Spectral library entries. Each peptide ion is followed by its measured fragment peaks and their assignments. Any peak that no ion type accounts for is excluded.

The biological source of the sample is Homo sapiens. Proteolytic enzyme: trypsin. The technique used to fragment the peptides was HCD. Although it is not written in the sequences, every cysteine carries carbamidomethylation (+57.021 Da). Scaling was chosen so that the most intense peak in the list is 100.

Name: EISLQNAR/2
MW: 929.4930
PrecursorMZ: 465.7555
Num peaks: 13
173.1293 31 int(IS-CO)
175.1198 20 y1
183.1133 6 int(IS-H2O)
201.1241 20 int(IS)
215.1399 77 a2
225.1248 6 b2-H2O
246.1578 5 y2
312.1568 24 b3-H2O
360.1995 47 y3
471.2351 21 y4-NH3
488.2596 100 y4
601.3477 20 y5
688.3751 92 y6
ID confidence: 99%

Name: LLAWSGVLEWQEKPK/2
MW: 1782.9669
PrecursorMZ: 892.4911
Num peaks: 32
129.1026 33 y1-H2O
147.1127 17 y1
159.0918 71 immonium W
199.1808 74 a2
215.1388 16 int(LE-CO)
226.1552 9 y2-H2O
227.1757 100 b2
230.1293 9 int(AW-CO)
243.1345 8 int(LE)
244.1658 61 y2
258.1236 20 int(AW)
298.2130 64 b3
372.2604 29 y3
456.2982 22 a4
484.2937 8 b4
501.3036 14 y4
629.3613 19 y5
650.8501 24 y11++
651.3480 33 y11++ 13C
743.8849 24 y12++
779.4072 48 y13++
779.9096 52 y13++ 13C
815.4411 42 y6
883.4868 7 p-H2O++
944.4853 47 y7
1057.5654 74 y8
1156.6367 19 y9
1213.6648 58 y10
1214.6600 59 y10 13C
1300.6902 100 y11
1486.7732 28 y12
1557.8145 8 y13
ID confidence: 99%

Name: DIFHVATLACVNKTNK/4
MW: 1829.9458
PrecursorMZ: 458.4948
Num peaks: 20
110.0718 41 immonium H
120.0811 36 immonium F
129.1026 43 y1-H2O
130.0865 14 y1-NH3
133.0434 13 immonium C(cam)
147.1130 16 y1
201.1236 100 a2
229.1181 9 b2
243.1472 8 y2-H2O
261.1564 7 y2
362.2036 11 y3
384.2033 16 int(FHV)
432.2243 7 y7++
467.7423 7 y8++
513.2452 6 b4
587.3157 5 y5-NH3
604.3427 15 y5
703.4091 13 y6
863.4385 11 y7
934.4813 13 y8
ID confidence: 99%

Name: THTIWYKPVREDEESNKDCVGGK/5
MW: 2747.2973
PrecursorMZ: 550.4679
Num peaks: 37
110.0716 14 immonium H
129.1023 100 y1-H2O
130.0864 8 y1-NH3
136.0757 18 immonium Y
147.1131 8 y1
159.0916 13 immonium W
204.1337 5 y2
239.1137 36 b2
261.1553 14 y3
292.1651 7 int(YK)
322.1528 7 y9+++
340.1615 8 b3
360.2247 6 y4
435.2362 5 b4-H2O
453.2467 7 b4
482.7329 6 y9++
520.2547 13 y5
530.2535 11 y22^5
530.4576 20 y22^5 13C
530.6570 15 y22^5 13C2
530.8551 6 y22^5 13C3
546.8653 16 p-H2O^5
547.0651 26 p-NH3^5
547.2614 21 p-NH3^5 13C
547.4647 16 p-NH3^5 13C2
547.6668 8 p-NH3^5 13C3
597.2947 7 int(PVRED)
606.9473 59 y16+++
635.2811 23 y6
639.3258 9 b5
649.6425 10 y17+++
704.0000 5 y18+++
704.3365 8 y18+++ 13C
766.0319 12 y19+++
784.3769 7 b6-H2O
802.3895 8 b6
909.9156 10 y16++
ID confidence: 99%

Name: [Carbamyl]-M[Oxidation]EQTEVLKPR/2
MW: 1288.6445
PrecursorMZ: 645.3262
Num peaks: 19
175.1197 1 y1
272.1726 29 y2
400.2676 16 y3
421.7593 3 y7++
513.3530 11 y4
531.1798 3 b4-H2O
541.8019 4 y9-NH3++
549.1953 2 b4
550.3078 4 y9++
612.4219 11 y5
613.3298 100 p-CH4SO++
636.3245 19 p-H2O++
660.2225 7 b5-H2O
678.2305 6 b5
741.4628 10 y6
777.3020 10 b6
842.5111 19 y7
890.3885 2 b7
1099.6210 4 y9
ID confidence: 85%